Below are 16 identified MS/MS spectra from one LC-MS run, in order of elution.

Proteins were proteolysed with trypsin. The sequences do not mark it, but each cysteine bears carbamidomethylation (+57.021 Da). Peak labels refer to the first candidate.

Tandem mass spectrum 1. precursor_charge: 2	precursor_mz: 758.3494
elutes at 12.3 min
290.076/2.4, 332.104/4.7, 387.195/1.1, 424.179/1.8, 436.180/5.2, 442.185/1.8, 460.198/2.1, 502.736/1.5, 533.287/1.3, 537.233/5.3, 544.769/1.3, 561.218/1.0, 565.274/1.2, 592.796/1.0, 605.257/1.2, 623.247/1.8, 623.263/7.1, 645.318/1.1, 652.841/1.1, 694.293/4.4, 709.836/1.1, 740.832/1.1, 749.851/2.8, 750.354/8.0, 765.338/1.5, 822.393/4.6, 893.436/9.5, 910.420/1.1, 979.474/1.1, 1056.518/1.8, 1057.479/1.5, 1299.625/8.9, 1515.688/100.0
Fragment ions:
436.18: y(3)+
537.23: y(4)+
822.39: y(7)+
893.44: y(8)+
1056.52: y(9)+
592.80: y(10)++
1299.63: y(11)+
332.10: b(3)+
460.20: b(4)+
623.26: b(5)+
694.29: b(6)+
765.34: b(7)+
979.47: b(9)+
442.19: b(4)-H2O+
605.26: b(5)-H2O+
749.85: p-NH3++
1515.69: p+
Top candidate: TDDKYAATITCEK
Confidence: confident, 99%
Formula: C63H102N16O25S

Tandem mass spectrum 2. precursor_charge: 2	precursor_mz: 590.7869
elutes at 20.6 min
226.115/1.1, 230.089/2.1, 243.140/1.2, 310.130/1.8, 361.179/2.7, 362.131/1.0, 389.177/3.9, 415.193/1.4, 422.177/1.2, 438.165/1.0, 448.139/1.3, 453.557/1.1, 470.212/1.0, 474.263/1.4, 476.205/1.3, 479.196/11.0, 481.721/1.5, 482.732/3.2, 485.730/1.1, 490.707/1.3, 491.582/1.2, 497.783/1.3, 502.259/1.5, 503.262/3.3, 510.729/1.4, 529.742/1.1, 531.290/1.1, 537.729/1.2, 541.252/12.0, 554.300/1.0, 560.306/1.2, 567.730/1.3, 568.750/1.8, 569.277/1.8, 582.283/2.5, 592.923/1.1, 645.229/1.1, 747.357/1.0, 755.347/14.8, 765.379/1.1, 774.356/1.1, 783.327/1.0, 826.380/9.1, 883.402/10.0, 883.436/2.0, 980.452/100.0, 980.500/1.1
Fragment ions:
422.18: y(3)+
479.20: y(4)+
755.35: y(6)+
826.38: y(7)+
883.40: y(8)+
980.45: y(9)+
541.25: y(10)++
481.72: y(9)-H2O++
226.12: int PGA
389.18: int PGAY
502.26: int PGAYL
Top candidate: VTPGAYLGSCR
Confidence: confident, 99%
Formula: C50H81N15O16S

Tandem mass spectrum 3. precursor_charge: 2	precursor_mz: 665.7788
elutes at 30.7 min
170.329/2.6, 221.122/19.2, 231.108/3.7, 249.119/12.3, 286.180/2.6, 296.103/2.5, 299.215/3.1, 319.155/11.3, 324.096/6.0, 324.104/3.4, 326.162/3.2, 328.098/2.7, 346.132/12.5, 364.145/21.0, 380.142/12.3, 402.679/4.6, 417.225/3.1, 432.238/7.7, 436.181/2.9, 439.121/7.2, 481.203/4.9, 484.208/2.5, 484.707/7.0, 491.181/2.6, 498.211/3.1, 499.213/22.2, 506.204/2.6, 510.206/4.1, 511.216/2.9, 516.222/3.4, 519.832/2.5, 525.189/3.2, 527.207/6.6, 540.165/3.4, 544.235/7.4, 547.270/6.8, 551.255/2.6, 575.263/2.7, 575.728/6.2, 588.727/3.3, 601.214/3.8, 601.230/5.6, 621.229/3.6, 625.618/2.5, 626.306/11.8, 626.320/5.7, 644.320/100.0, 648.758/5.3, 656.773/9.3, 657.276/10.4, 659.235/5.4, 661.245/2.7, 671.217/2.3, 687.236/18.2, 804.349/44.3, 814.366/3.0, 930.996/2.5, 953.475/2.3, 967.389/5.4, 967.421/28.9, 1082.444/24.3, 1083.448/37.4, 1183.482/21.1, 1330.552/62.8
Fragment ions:
319.16: y(3)+
432.24: y(4)+
547.27: y(5)+
644.32: y(6)+
804.35: y(7)+
402.68: y(7)++
967.42: y(8)+
484.21: y(8)++
1082.44: y(9)+
1183.48: y(10)+
249.12: b(2)+
364.15: b(3)+
527.21: b(4)+
687.24: b(5)+
626.32: y(6)-H2O+
231.11: b(2)-H2O+
346.13: b(3)-H2O+
221.12: a(2)+
499.21: a(4)+
656.77: p-H2O++
657.28: p-NH3++
1330.55: p+
296.10: int YC-CO
324.10: int YC
380.14: int TDY
439.12: int DYC
498.21: int PDLDG
Top candidate: FTDYCPDLDGK
Confidence: confident, 99%
Formula: C58H83N13O21S

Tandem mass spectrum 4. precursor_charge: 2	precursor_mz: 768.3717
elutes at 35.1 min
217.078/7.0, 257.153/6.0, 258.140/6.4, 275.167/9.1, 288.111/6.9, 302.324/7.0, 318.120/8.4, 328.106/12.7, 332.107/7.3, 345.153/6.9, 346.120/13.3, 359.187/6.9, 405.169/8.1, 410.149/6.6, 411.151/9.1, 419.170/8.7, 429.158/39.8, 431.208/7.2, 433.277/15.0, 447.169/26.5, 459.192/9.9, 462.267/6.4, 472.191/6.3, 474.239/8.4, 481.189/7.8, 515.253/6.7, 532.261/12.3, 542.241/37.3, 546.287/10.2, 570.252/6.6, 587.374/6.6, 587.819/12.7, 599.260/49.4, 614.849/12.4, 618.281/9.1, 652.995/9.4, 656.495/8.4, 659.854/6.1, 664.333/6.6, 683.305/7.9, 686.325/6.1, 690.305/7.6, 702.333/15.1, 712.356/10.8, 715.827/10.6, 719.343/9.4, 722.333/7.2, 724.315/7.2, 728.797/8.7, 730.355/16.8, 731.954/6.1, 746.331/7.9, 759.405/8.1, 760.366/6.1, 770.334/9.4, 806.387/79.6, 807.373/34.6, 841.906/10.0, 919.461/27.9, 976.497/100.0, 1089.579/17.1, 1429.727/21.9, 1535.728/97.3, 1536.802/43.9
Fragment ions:
275.17: y(2)+
719.34: y(6)+
806.39: y(7)+
919.46: y(8)+
976.50: y(9)+
1089.58: y(10)+
346.12: b(3)+
447.17: b(4)+
730.36: b(7)+
258.14: y(2)-NH3+
702.33: y(6)-NH3+
328.11: b(3)-H2O+
429.16: b(4)-H2O+
542.24: b(5)-H2O+
599.26: b(6)-H2O+
712.36: b(7)-H2O+
419.17: a(4)+
1535.73: p+
217.08: int TD
332.11: int SED
431.21: int TDTL
Top candidate: ETDTLGISSEDLQK
Confidence: confident, 99%
Formula: C63H106N16O28

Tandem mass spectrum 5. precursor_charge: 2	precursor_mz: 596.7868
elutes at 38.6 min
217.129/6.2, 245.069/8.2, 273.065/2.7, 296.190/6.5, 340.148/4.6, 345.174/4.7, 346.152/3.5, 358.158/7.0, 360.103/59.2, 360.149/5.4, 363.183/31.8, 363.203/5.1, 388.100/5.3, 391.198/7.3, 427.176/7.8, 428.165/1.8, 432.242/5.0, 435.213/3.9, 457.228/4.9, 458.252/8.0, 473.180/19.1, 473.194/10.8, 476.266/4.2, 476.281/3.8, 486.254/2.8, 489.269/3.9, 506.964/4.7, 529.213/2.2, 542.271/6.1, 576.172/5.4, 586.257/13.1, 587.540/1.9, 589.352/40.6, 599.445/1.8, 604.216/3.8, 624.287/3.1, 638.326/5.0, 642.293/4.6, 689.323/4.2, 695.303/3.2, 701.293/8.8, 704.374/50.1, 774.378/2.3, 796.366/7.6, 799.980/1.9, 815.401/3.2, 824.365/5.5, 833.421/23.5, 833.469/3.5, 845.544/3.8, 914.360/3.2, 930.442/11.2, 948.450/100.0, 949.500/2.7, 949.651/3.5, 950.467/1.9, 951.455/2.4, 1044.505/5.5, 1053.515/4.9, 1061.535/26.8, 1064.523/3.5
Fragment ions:
363.18: y(3)+
476.27: y(4)+
589.35: y(5)+
704.37: y(6)+
833.42: y(7)+
948.45: y(8)+
1061.54: y(9)+
360.15: b(3)+
604.22: b(5)+
345.17: y(3)-H2O+
346.15: y(3)-NH3+
458.25: y(4)-H2O+
815.40: y(7)-H2O+
930.44: y(8)-H2O+
1044.51: y(9)-NH3+
340.15: int IDE-H2O
358.16: int IDE
360.10: int DED
457.23: int DLID
Top candidate: MIDEDLIDTK
Confidence: confident, 99%
Formula: C50H85N11O20S

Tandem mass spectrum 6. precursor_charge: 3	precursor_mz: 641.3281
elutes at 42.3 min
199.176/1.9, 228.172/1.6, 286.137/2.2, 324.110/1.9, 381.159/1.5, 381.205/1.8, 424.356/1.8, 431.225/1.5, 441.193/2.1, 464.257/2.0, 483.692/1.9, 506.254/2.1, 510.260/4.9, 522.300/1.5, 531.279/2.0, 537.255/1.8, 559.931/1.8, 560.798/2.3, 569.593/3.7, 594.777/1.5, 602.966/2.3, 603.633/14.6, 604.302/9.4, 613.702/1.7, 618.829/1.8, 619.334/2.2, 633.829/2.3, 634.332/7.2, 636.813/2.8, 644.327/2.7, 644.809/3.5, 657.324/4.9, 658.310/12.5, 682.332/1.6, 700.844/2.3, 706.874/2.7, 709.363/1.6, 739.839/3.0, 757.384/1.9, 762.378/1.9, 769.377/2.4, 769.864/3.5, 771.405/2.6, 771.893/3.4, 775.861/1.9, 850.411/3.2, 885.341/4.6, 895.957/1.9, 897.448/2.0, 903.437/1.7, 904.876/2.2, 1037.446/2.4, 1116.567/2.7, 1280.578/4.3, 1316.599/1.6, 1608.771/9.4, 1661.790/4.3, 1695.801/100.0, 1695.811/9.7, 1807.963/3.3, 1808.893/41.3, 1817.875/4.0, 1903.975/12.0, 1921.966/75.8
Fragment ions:
510.26: y(4)+
657.32: y(5)+
700.84: y(11)++
769.38: y(12)++
1608.77: y(13)+
1695.81: y(14)+
1808.89: y(15)+
603.63: y(15)+++
522.30: b(5)+
706.87: b(12)++
771.41: b(13)++
895.96: y(15)-H2O++
762.38: b(13)-H2O++
Top candidate: IISAHREPDVFFEYAK
Confidence: confident, 99%
Formula: C90H132N22O25

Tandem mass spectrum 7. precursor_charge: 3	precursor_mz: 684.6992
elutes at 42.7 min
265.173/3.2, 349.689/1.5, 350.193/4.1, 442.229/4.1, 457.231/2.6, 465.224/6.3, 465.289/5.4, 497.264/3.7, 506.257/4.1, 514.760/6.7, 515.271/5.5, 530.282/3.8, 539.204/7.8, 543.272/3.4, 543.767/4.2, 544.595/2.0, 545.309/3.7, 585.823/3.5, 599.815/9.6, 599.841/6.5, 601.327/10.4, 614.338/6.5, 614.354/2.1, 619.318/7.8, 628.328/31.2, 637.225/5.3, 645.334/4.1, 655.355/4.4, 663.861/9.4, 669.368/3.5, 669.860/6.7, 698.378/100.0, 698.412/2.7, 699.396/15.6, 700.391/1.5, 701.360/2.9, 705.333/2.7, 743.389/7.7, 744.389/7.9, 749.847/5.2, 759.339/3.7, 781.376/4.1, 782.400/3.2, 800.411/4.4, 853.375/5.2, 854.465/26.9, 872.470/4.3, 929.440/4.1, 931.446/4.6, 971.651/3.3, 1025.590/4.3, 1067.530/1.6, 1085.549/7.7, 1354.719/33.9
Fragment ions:
601.33: y(6)+
698.38: y(7)+
349.69: y(7)++
854.47: y(9)+
655.36: y(14)++
515.27: b(5)+
743.39: b(7)+
929.44: b(9)+
465.22: b(9)++
514.76: b(10)++
1085.55: b(11)+
543.27: b(11)++
599.82: b(12)++
628.33: b(13)++
1354.72: b(14)+
497.26: b(5)-H2O+
506.26: b(10)-NH3++
1067.53: b(11)-H2O+
619.32: b(13)-H2O++
Top candidate: GISKEEVEGVGIGVPGPVNSK
Confidence: probable, 90%
Formula: C89H150N24O31

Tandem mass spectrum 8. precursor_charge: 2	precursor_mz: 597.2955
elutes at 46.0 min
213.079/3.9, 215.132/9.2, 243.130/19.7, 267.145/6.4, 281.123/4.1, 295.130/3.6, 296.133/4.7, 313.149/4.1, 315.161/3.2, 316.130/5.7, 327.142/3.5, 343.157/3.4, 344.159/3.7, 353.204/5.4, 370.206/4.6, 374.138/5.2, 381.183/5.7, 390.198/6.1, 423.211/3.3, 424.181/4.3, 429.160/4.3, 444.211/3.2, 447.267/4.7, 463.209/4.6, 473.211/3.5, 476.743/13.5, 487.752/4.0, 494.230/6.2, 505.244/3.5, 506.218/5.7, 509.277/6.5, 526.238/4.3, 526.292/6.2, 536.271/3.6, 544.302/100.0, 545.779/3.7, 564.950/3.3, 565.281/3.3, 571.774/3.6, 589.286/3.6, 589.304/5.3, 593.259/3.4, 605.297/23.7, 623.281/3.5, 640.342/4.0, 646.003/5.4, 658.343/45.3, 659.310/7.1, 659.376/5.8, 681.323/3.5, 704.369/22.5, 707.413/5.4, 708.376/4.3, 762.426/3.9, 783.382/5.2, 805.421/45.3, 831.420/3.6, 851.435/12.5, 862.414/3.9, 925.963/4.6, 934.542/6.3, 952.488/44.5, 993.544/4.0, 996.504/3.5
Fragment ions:
605.30: y(5)+
704.37: y(6)+
851.44: y(7)+
343.16: b(3)+
589.29: b(5)+
315.16: a(3)+
Top candidate: DNLFVIACNK
Confidence: probable, 90%
Formula: C52H84N14O16S

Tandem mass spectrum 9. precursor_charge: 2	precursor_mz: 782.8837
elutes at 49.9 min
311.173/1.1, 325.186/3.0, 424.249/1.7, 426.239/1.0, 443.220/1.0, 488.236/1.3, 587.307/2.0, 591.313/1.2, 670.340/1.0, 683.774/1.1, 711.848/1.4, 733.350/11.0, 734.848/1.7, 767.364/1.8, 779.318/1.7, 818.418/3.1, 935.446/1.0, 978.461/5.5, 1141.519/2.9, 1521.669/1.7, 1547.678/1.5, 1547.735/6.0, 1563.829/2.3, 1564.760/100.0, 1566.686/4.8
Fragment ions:
818.42: y(7)+
978.46: y(8)+
1141.52: y(9)+
733.35: y(12)++
311.17: b(3)+
424.25: b(4)+
587.31: b(5)+
1564.76: p+
Top candidate: VPNLYCEVNESIK
Confidence: probable, 90%
Formula: C68H109N17O23S

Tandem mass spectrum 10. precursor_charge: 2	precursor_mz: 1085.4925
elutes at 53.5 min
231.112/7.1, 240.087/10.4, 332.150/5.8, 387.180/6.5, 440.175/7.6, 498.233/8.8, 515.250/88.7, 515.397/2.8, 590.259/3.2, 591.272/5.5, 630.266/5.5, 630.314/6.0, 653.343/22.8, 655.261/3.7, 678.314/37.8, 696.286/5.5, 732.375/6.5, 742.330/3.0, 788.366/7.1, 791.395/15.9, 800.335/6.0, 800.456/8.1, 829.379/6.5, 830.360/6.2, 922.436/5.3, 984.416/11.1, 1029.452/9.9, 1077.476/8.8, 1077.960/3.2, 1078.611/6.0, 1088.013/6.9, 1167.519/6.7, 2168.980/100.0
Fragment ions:
515.25: y(4)+
678.31: y(5)+
791.40: y(6)+
922.44: y(7)+
231.11: b(2)+
742.33: b(7)-NH3+
Top candidate: VMQETGLSSADEMLYPENR
Confidence: probable, 90%
Formula: C90H144N24O34S2

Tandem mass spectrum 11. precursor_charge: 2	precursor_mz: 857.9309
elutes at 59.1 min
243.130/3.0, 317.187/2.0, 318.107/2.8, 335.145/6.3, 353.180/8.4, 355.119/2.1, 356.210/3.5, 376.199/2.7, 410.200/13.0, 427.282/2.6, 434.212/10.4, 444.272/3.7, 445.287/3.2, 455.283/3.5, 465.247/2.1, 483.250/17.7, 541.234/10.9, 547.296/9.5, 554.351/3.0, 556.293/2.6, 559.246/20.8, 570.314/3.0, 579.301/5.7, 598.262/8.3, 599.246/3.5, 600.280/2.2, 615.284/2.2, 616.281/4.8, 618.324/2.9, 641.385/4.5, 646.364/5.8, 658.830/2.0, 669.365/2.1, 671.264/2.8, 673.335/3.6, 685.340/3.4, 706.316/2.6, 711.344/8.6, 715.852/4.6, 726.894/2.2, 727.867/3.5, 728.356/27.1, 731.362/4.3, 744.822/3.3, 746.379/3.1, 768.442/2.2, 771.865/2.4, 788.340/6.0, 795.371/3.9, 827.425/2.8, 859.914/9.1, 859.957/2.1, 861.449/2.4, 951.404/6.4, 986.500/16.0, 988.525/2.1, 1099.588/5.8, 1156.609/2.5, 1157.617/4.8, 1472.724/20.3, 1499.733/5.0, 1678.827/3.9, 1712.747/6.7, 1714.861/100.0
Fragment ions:
335.15: y(2)+
434.21: y(3)+
547.30: y(4)+
646.36: y(5)+
986.50: y(8)+
1099.59: y(9)+
1156.61: y(10)+
1472.72: y(13)+
243.13: b(2)+
559.25: b(5)+
616.28: b(6)+
727.87: y(13)-H2O++
728.36: y(13)-NH3++
353.18: b(3)-H2O+
410.20: b(4)-H2O+
541.23: b(5)-H2O+
598.26: b(6)-H2O+
599.25: b(6)-NH3+
711.34: b(7)-H2O+
Top candidate: ELQGMGIQPDVLVCR
Confidence: confident, 99%
Formula: C72H123N21O23S2

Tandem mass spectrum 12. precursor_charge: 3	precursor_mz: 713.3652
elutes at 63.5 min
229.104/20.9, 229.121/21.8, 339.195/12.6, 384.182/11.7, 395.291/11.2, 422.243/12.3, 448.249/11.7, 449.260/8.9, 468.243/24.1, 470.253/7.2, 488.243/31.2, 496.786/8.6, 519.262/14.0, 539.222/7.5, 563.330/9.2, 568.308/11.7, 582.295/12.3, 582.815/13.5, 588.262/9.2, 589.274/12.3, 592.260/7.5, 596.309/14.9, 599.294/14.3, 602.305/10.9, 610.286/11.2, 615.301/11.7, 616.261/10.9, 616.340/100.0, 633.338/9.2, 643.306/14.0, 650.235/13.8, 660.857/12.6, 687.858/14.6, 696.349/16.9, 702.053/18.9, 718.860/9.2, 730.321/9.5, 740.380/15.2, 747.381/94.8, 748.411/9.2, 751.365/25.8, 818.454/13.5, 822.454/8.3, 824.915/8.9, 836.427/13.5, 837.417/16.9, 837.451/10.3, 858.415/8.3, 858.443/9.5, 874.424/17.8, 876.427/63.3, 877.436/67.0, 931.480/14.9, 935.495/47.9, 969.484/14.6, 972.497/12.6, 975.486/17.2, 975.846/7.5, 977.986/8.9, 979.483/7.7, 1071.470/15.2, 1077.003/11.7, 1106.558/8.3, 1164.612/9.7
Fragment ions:
448.25: y(4)+
616.34: y(6)+
747.38: y(7)+
876.43: y(8)+
975.49: y(9)+
488.24: y(9)++
602.31: y(11)++
563.33: b(6)+
836.43: b(9)+
935.50: b(10)+
468.24: b(10)++
582.30: b(12)++
696.35: b(14)++
874.42: b(18)++
858.42: y(8)-H2O+
877.44: y(8)+ iso1
Top candidate: ALIGAHTGDVVEVEMPAGIMK
Confidence: probable, 90%
Formula: C93H156N24O29S2

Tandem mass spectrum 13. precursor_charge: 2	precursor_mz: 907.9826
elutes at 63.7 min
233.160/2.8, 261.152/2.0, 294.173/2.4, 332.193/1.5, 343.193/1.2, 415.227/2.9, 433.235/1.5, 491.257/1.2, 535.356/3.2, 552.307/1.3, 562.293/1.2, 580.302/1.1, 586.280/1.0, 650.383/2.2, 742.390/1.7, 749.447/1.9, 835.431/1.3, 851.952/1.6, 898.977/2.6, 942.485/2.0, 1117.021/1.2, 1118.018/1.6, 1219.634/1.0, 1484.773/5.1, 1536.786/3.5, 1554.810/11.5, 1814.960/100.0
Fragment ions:
535.36: y(4)+
650.38: y(5)+
749.45: y(6)+
742.39: y(12)++
1554.81: y(13)+
332.19: b(3)+
433.24: b(4)+
580.30: b(5)+
1536.79: y(13)-H2O+
415.23: b(4)-H2O+
562.29: b(5)-H2O+
233.16: a(2)+
898.98: p-H2O++
1814.96: p+
343.19: int VDK
Top candidate: IFATFTQEQVDKIFK
Confidence: probable, 90%
Formula: C86H131N19O24

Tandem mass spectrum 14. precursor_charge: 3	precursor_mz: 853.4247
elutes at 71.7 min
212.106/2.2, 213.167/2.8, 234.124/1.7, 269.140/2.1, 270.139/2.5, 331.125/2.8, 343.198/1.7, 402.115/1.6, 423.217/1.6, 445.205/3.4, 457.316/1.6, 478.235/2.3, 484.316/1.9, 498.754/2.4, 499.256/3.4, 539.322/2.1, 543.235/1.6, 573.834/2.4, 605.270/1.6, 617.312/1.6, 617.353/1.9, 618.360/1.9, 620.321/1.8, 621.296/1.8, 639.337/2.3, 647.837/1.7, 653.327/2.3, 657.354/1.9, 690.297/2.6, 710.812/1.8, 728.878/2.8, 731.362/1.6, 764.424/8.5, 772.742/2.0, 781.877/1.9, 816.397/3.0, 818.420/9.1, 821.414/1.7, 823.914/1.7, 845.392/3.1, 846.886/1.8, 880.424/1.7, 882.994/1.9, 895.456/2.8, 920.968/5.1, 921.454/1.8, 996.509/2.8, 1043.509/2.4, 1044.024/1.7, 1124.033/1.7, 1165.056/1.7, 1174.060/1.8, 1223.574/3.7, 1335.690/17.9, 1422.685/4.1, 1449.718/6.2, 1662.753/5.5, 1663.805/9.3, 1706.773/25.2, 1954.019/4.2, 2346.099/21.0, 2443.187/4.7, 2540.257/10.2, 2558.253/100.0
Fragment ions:
617.35: y(5)+
764.42: y(6)+
895.46: y(7)+
996.51: y(8)+
498.75: y(8)++
1335.69: y(11)+
920.97: y(15)++
1954.02: y(16)+
2346.10: y(19)+
605.27: b(5)+
1223.57: b(10)+
781.88: b(13)++
1663.81: b(14)+
1165.06: y(19)-NH3++
2558.25: p+
Top candidate: IVTCMIFKDDPEITMFDLNKK
Confidence: probable, 90%
Formula: C114H184N26O34S3

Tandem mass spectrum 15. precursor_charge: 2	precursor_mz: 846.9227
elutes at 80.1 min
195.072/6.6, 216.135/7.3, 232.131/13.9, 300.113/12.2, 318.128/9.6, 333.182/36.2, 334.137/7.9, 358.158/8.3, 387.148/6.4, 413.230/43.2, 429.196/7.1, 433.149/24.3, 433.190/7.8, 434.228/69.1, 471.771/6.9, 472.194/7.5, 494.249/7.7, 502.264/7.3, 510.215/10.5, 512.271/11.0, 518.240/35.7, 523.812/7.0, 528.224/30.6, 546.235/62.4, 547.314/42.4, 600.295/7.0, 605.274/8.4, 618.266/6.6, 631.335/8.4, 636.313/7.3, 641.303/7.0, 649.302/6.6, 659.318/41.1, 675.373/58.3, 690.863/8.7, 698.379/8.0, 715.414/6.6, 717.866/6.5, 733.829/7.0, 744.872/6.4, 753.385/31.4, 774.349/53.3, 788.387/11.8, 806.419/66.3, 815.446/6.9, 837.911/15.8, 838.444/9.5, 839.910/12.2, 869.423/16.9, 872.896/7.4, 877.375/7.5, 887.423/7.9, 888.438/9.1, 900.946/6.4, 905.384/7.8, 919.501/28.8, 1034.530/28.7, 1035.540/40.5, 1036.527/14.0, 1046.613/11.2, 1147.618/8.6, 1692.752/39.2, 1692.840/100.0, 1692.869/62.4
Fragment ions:
333.18: y(3)+
434.23: y(4)+
547.31: y(5)+
675.37: y(6)+
806.42: y(7)+
919.50: y(8)+
1034.53: y(9)+
1147.62: y(10)+
318.13: b(3)+
433.15: b(4)+
546.24: b(5)+
659.32: b(6)+
774.35: b(7)+
887.42: b(8)+
788.39: y(7)-H2O+
300.11: b(3)-H2O+
528.22: b(5)-H2O+
641.30: b(6)-H2O+
869.42: b(8)-H2O+
518.24: a(5)+
837.91: p-H2O++
1692.84: p+
358.16: int EDL
Top candidate: TSEDLLDLMQITTGR
Confidence: confident, 99%
Formula: C70H121N19O27S

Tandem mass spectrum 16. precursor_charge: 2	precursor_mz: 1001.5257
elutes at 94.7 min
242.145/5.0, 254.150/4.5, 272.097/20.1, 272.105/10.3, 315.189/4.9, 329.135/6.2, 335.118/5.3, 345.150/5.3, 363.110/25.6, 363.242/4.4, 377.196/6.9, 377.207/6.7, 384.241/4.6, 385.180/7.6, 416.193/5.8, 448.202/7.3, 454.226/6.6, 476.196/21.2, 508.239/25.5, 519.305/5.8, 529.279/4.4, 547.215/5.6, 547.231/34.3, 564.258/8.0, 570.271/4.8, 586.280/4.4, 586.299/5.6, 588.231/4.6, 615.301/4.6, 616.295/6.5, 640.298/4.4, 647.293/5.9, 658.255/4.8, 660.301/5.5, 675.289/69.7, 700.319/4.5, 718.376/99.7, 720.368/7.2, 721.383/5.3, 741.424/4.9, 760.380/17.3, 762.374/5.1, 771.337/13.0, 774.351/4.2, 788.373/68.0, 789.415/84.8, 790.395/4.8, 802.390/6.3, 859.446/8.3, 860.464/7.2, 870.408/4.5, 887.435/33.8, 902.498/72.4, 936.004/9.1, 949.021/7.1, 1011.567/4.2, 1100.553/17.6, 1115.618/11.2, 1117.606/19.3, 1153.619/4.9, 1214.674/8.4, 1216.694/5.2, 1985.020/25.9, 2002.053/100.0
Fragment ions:
377.21: y(3)+
508.24: y(4)+
718.38: y(6)+
789.42: y(7)+
902.50: y(8)+
1115.62: y(10)+
1214.67: y(11)+
936.00: y(17)++
363.11: b(3)+
476.20: b(4)+
547.23: b(5)+
675.29: b(6)+
788.37: b(7)+
887.44: b(8)+
1100.55: b(10)+
658.26: b(6)-NH3+
771.34: b(7)-NH3+
870.41: b(8)-NH3+
335.12: a(3)+
448.20: a(4)+
647.29: a(6)+
760.38: a(7)+
859.45: a(8)+
2002.05: p+
416.19: int ACLA
Top candidate: MACLAQLVNVIAPIMTEK
Confidence: confident, 99%
Formula: C87H152N22O25S3